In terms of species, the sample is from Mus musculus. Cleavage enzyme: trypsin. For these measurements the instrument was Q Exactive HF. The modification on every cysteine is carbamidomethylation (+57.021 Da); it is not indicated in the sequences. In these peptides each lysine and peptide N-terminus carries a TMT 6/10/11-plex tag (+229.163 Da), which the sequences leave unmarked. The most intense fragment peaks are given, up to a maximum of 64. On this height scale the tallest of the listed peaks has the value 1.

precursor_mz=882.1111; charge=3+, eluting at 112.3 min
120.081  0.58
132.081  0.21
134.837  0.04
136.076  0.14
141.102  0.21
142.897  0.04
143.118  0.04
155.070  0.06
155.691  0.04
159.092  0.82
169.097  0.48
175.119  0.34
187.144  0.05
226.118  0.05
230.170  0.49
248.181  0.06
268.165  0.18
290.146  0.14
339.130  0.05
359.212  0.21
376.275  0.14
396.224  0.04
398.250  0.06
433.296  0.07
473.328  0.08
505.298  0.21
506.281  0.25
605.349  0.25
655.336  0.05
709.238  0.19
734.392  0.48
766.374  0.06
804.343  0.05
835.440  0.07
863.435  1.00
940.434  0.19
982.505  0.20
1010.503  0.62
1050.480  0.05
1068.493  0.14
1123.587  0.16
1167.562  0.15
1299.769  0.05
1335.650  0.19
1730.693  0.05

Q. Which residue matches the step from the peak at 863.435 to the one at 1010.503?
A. Observed difference: 147.068. Matching residue: phenylalanine (F). Residue mass: 147.068.

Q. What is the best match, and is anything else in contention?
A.
1. EFVEEFIWPAVQSSALYEDR (99%)

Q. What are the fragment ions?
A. 175.119 is y1, 290.146 is y2, 766.374 is y6, 940.434 is y8, 1068.493 is y9, 1167.562 is y10, 1335.650 is y12, 359.212 is b1, 506.281 is b2, 605.349 is b3, 734.392 is b4, 863.435 is b5, 1010.503 is b6, 1123.587 is b7, 1050.480 is y9-H2O, 835.440 is a5, 982.505 is a6, 141.102 is internal PA-CO, 169.097 is internal PA, 268.165 is internal PAV, 396.224 is internal PAVQ, 120.081 is immonium F, 136.076 is immonium Y, 159.092 is immonium W, 230.170 is cleaved tag

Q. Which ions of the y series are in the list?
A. y1, y2, y6, y8, y9, y10 and y12.

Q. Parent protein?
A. Argininosuccinate synthase (Ass1, P16460), residues 67 to 86.

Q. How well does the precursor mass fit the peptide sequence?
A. With a calculated m/z of 882.1093, the error comes to +2.1 ppm.

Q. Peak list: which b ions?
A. b1, b2, b3, b4, b5, b6 and b7.